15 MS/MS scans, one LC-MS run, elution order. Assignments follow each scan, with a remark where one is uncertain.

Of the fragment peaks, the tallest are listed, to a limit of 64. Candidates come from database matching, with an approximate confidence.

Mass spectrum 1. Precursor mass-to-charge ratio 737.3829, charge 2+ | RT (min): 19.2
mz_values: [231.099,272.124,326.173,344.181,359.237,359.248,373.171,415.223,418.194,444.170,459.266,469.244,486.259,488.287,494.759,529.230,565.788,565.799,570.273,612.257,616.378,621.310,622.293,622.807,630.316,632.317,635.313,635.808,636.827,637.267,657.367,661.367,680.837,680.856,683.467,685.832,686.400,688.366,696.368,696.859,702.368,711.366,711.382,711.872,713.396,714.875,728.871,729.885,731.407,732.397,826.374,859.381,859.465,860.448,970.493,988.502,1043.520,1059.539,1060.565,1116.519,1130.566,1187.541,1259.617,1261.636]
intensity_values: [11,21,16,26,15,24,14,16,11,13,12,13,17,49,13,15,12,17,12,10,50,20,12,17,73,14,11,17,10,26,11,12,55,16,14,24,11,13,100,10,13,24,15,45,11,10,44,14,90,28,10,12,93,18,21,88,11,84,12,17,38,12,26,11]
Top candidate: LTEAAEQN[Deamidated]KEAIR (98%)
Fragment assignments: {"231.099": "int TE", "272.124": "int EAA", "326.173": "b3-H2O+", "344.181": "b3+", "359.237": "y3+", "373.171": "int N[Deamidated]KE", "415.223": "b4+", "444.170": "int AEQN[Deamidated]", "486.259": "b5+", "488.287": "y4+", "494.759": "y8++", "565.788": "y10++", "616.378": "y5+", "621.310": "y11-H2O++", "630.316": "y11++", "680.837": "y12++", "713.396": "y6-H2O+", "728.871": "p-NH3++", "731.407": "y6+", "859.465": "y7+", "970.493": "y8-H2O+", "988.502": "y8+", "1059.539": "y9+", "1130.566": "y10+", "1259.617": "y11+"}

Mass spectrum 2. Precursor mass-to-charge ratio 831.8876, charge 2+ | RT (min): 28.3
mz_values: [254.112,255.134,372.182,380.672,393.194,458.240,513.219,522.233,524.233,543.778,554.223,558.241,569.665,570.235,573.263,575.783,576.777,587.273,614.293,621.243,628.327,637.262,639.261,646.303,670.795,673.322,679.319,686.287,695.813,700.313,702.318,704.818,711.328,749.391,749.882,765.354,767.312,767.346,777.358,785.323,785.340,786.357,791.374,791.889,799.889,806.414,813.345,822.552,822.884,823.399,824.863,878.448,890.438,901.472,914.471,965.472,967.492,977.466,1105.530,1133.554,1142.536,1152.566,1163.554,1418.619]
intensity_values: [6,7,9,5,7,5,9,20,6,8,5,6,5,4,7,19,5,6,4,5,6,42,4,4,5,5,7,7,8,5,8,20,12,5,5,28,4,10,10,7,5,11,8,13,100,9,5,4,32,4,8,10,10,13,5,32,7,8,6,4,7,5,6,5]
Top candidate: LEEEGQSLK[Formyl]DEMAR (30%)
Fragment assignments: {"372.182": "b3+", "558.241": "b5+", "573.263": "y10-NH3++", "646.303": "y11++", "686.287": "b6+", "700.313": "b12-H2O++", "702.318": "y12-NH3++", "777.358": "y6+", "822.884": "p-H2O++", "890.438": "y7+", "977.466": "y8+", "1105.530": "y9+"}

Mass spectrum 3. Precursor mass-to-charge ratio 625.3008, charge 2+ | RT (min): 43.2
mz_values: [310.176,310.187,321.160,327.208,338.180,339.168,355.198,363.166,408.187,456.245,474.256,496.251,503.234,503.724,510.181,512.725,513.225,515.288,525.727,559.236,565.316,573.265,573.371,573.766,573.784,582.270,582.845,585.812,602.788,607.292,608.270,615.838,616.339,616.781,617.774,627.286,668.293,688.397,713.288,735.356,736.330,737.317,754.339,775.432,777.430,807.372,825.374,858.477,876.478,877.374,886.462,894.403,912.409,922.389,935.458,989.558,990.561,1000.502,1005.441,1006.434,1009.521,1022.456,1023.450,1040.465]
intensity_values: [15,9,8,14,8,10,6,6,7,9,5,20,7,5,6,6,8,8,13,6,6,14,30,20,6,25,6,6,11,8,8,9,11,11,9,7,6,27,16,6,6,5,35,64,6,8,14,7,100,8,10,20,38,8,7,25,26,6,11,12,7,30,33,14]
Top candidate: not identified

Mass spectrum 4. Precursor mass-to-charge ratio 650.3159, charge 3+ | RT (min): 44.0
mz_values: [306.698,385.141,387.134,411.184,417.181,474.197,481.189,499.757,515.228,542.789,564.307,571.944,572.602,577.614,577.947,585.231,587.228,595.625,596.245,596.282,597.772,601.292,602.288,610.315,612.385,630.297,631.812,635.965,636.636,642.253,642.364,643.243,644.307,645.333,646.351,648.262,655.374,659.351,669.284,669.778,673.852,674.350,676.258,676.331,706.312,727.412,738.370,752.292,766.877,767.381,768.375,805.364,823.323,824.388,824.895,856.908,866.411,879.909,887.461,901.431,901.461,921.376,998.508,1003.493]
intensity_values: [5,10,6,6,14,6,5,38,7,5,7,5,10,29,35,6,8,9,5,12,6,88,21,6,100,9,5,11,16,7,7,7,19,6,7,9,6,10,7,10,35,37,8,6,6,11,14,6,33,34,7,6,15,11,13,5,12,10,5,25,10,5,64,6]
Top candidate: FAT[Dehydrated]DGEGYKPC[Propionamide]DPQVIR (75%) or FATD[Dehydrated]GEGYKPC[Propionamide]DPQVIR (10%)
Same sequence; the site is what is uncertain.
Fragment assignments for the first candidate: {"306.698": "y5++", "387.134": "int PC[Propionamide]D", "417.181": "b4+", "474.197": "b5+", "499.757": "y8++", "515.228": "int KPC[Propionamide]D", "577.614": "y15+++", "577.947": "y15+++ 13C", "585.231": "b6-H2O+", "601.292": "y16+++", "612.385": "y5+", "642.253": "b7-H2O+", "644.307": "p-H2O+++", "645.333": "y10++", "669.284": "b12++", "673.852": "y11++", "674.350": "y11++ 13C", "727.412": "y6+", "738.370": "y12++", "766.877": "y13++", "767.381": "y13++ 13C", "823.323": "b8+", "824.388": "y14++", "824.895": "y14++ 13C", "856.908": "y15-H2O++", "901.431": "y16++", "901.461": "y7+", "998.508": "y8+"}

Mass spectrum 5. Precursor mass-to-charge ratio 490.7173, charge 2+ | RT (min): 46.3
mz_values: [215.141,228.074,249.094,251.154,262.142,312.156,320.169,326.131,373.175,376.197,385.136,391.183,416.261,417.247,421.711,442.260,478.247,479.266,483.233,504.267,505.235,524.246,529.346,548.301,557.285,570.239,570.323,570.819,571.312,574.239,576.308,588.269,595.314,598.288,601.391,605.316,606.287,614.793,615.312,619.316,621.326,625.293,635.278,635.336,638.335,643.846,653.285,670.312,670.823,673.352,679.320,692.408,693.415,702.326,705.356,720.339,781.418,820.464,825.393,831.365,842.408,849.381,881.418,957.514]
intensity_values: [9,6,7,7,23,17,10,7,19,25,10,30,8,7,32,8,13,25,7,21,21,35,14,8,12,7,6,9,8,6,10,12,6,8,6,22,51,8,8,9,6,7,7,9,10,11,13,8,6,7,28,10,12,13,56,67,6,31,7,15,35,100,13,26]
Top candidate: MEDTIEDK (99%)
Fragment assignments: {"262.142": "y2+", "373.175": "y3-H2O+", "391.183": "y3+", "504.267": "y4+", "605.316": "y5+", "702.326": "y6-H2O+", "720.339": "y6+", "831.365": "y7-H2O+", "849.381": "y7+"}

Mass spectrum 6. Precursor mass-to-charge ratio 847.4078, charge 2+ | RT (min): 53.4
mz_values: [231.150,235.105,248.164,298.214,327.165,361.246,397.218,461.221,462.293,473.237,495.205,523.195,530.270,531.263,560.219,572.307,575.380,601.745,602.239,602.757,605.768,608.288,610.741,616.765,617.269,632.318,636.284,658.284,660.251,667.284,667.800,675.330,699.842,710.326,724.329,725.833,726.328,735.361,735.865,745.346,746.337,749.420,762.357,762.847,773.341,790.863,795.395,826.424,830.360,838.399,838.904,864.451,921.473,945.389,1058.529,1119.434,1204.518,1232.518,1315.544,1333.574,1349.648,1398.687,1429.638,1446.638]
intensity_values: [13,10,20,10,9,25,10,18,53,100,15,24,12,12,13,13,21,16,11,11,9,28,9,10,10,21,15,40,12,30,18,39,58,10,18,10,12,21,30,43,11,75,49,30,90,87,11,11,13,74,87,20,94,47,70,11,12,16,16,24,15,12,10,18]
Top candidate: IGC[Propionamide]SGFHGDC[Propionamide]LTLTK (99%)
Fragment assignments: {"248.164": "y2+", "361.246": "y3+", "462.293": "y4+", "560.219": "b10++", "575.380": "y5+", "608.288": "a6+", "616.765": "b11++", "617.269": "b11++ 13C", "636.284": "b6+", "658.284": "b12-H2O++", "667.284": "b12++", "675.330": "y12++", "745.346": "a7+", "749.420": "y6+", "762.357": "y13++", "773.341": "b7+", "790.863": "y14++", "830.360": "b8+", "838.399": "p-H2O++", "838.904": "p-NH3++", "864.451": "y7+", "921.473": "y8+", "945.389": "b9+", "1058.529": "y9+", "1119.434": "b10+", "1204.518": "a11+", "1232.518": "b11+", "1315.544": "b12-H2O+", "1333.574": "b12+", "1349.648": "y12+", "1446.638": "b13+"}

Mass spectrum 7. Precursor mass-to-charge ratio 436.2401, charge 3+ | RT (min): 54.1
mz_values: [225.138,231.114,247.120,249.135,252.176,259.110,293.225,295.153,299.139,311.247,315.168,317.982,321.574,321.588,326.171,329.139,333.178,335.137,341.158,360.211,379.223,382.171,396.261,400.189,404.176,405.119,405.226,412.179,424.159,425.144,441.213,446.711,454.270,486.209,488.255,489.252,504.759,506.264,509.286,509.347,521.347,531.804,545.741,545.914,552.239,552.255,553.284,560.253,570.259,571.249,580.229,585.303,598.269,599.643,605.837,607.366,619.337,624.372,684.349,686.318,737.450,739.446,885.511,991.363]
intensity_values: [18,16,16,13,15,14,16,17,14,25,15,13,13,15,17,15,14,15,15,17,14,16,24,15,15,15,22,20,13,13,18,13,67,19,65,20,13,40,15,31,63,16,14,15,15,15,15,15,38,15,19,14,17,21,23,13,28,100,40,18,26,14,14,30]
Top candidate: GLKPLDIEFM[Oxidation]K (99%)
Fragment assignments: {"396.261": "b4+", "441.213": "y3+", "504.759": "y8++", "506.264": "y4-CH4SO+", "509.347": "b5+", "552.255": "y4-H2O+", "570.259": "y4+", "624.372": "b6+", "737.450": "b7+"}

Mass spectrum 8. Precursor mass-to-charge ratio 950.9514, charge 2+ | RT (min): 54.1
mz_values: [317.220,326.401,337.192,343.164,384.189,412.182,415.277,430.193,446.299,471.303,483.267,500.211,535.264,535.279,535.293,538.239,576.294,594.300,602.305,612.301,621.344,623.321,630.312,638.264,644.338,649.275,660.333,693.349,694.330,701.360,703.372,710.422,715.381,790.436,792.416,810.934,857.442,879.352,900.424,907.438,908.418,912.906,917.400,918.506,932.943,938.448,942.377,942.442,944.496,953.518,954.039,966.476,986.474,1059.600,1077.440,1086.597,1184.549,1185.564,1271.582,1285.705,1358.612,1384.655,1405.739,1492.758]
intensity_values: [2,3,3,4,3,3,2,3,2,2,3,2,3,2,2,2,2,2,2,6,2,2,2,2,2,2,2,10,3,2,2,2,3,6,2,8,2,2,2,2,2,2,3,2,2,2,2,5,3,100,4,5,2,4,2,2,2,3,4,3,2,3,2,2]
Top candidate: SPSASSLSSMSSVASSVSSR (99%)
Fragment assignments: {"343.164": "b4+", "412.182": "b5-H2O+", "430.193": "b5+", "535.279": "y5+", "612.301": "b7-H2O+", "630.312": "b7+", "693.349": "y7+", "792.416": "y8+", "907.438": "y19++", "917.400": "b10-H2O+", "942.442": "p-NH3++", "966.476": "y10+", "1184.549": "y12+", "1271.582": "y13+", "1384.655": "y14+"}

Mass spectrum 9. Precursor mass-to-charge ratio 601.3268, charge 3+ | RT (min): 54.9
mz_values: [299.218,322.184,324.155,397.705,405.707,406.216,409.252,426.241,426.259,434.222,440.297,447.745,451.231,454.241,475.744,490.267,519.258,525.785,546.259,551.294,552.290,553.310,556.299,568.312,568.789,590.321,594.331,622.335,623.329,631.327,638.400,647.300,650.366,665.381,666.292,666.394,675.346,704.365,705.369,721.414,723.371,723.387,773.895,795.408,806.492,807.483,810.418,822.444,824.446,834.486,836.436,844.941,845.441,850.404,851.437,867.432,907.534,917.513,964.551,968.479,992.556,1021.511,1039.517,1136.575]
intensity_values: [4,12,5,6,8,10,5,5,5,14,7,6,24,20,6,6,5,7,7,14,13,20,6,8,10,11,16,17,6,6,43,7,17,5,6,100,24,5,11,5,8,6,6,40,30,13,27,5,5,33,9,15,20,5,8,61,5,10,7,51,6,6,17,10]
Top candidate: LVARPEPATGYT[Dehydrated]LEFR (85%)
Fragment assignments: {"322.184": "y2+", "324.155": "int PEP", "405.707": "y6++", "434.222": "y7++", "440.297": "b4+", "451.231": "y3+", "454.241": "int ARPE", "475.744": "y8-H2O++", "568.789": "y10++", "638.400": "a6+", "666.394": "b6+", "795.408": "y14++", "806.492": "a8+", "810.418": "y6+", "834.486": "b8+", "836.436": "y15-NH3++", "844.941": "y15++", "845.441": "y15++ 13C", "850.404": "y7-NH3+", "867.432": "y7+", "917.513": "b9-H2O+", "964.551": "a10+", "968.479": "y8+", "992.556": "b10+", "1021.511": "y9-H2O+", "1039.517": "y9+", "1136.575": "y10+"}

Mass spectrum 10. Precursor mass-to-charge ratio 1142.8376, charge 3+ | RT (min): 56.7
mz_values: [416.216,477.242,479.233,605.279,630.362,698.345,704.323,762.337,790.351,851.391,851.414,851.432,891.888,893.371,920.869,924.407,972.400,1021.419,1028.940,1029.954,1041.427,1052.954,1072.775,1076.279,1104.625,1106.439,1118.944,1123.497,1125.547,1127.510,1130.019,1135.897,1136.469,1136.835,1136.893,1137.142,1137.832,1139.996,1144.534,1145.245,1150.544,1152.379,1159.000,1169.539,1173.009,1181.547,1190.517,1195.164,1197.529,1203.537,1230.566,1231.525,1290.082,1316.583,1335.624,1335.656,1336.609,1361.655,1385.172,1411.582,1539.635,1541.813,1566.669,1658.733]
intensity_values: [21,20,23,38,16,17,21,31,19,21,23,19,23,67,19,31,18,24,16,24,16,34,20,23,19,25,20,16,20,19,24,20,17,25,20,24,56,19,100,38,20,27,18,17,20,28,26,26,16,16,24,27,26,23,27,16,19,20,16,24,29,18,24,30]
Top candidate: no confident match

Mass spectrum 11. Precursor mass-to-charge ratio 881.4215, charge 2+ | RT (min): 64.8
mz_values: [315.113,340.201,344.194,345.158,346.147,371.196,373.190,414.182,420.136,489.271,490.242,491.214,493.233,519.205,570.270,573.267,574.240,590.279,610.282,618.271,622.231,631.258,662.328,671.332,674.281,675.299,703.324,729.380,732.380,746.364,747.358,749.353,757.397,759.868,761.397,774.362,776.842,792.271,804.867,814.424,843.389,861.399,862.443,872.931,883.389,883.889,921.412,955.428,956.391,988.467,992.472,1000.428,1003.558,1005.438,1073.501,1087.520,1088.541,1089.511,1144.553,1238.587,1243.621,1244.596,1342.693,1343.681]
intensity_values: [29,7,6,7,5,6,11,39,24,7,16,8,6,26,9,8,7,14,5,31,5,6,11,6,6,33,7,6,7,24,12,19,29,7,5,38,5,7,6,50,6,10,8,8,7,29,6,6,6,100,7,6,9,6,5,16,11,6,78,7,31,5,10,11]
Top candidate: AC[Propionamide]C[Propionamide]VVGVC[Propionamide]GPGLWER (99%)
Fragment assignments: {"373.190": "int C[Propionamide]VV", "420.136": "b3+", "490.242": "y3+", "519.205": "b4+", "590.279": "a5+", "618.271": "b5+", "675.299": "b6+", "746.364": "a7+", "757.397": "y6+", "774.362": "b7+", "814.424": "y7+", "988.467": "y8+", "1005.438": "b9+", "1087.520": "y9+", "1144.553": "y10+", "1243.621": "y11+", "1342.693": "y12+"}

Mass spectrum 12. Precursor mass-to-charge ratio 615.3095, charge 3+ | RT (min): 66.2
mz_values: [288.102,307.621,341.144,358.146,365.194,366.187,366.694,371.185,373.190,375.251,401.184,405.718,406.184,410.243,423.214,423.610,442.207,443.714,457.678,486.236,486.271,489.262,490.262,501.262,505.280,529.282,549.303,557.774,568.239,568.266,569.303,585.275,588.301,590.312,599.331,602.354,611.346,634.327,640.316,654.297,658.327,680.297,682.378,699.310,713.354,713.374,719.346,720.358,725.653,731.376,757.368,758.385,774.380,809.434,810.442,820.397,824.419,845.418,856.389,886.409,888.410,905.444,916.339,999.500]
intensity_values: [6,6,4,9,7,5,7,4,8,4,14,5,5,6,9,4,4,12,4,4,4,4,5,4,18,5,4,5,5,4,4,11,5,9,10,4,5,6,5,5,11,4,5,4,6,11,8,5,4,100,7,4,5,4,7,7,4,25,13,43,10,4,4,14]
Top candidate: [Formyl]-MQLKPMEINPEMLNK (80%)
Fragment assignments: {"288.102": "b2+", "341.144": "int NPE", "358.146": "int PME", "366.187": "y6++", "373.190": "a3+", "401.184": "b3+", "423.214": "y7++", "443.714": "b7++", "486.236": "int KPME", "505.280": "y4+", "529.282": "b4+", "585.275": "int PMEIN", "634.327": "y5+", "658.327": "y11++", "713.374": "y6-H2O+", "731.376": "y6+", "757.368": "b6+", "845.418": "y7+", "886.409": "b7+", "999.500": "b8+"}

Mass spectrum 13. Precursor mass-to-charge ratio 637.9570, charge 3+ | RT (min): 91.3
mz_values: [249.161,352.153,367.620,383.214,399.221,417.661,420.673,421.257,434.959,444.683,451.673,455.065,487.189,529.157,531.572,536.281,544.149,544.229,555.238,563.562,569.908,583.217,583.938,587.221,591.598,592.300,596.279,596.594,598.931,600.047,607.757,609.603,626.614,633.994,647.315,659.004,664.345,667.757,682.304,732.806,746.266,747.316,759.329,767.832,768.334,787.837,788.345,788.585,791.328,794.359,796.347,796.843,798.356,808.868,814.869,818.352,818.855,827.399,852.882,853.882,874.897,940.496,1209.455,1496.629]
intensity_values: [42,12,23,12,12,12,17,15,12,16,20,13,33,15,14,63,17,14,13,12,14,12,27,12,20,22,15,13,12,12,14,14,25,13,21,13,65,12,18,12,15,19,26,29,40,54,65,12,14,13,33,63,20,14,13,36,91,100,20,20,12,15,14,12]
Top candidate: YITGDQLGALYQDFVR, carrying an iron(III) ion in place of three protons (+52.911 Da) at an undetermined site (90%)
Fragment assignments: {"249.161": "a2+", "421.257": "y3+", "536.281": "y4+", "647.315": "y5-NH3+", "664.345": "y5+", "759.329": "y13-NH3++", "767.832": "y13++", "768.334": "y13++ 13C", "818.352": "y14++", "827.399": "y6+", "874.897": "y15++", "940.496": "y7+"}

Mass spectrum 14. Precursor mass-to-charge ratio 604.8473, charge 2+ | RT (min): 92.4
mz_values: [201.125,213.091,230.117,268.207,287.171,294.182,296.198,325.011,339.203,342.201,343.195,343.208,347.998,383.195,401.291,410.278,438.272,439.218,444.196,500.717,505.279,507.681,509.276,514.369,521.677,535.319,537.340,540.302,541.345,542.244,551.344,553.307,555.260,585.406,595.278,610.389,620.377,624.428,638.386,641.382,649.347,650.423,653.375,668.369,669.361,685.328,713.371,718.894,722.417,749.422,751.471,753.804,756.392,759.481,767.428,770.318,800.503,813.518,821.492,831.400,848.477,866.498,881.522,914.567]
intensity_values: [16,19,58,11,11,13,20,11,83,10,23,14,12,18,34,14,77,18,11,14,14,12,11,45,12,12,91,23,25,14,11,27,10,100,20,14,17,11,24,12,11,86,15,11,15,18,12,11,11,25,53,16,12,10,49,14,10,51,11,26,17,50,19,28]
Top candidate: DITPLQVVLPN (98%)
Fragment assignments: {"201.125": "a2+", "213.091": "y2-NH3+", "230.117": "y2+", "339.203": "int PLQ", "343.195": "y3+", "438.272": "int PLQV", "537.340": "int PLQVV", "540.302": "b5+", "541.345": "y5+", "650.423": "int PLQVVL", "668.369": "b6+", "749.422": "b7-H2O+", "767.428": "b7+", "848.477": "b8-H2O+", "866.498": "b8+"}

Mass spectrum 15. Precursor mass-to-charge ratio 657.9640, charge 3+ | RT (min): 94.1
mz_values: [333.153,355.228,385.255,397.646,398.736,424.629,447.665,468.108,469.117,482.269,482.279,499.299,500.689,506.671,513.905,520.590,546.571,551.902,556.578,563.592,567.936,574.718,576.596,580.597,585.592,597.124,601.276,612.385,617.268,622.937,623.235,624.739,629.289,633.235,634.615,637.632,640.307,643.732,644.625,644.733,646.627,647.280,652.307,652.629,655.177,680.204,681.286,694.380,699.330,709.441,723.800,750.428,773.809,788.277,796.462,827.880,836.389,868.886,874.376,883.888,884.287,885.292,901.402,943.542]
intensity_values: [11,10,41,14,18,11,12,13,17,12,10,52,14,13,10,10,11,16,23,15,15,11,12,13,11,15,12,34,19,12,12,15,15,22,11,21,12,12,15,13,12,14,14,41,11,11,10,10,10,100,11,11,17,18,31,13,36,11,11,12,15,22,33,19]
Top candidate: ATENDIANFFSPLNPIR, carrying an iron(III) ion in place of three protons (+52.911 Da) at an undetermined site (40%)
Fragment assignments: {"355.228": "y6++", "385.255": "y3+", "398.736": "y7++", "482.269": "y4-NH3+", "499.299": "y4+", "612.385": "y5+", "709.441": "y6+", "796.462": "y7+", "943.542": "y8+"}

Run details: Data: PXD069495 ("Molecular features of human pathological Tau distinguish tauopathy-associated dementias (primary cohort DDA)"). The sample was obtained from Homo sapiens. Recorded for this sample: material: cerebral cortex; clinical group: chronic traumatic encephalopathy; extract: sarkosyl-insoluble fraction. The enzyme used for digestion was trypsin. Instrument for these spectra: timsTOF Pro.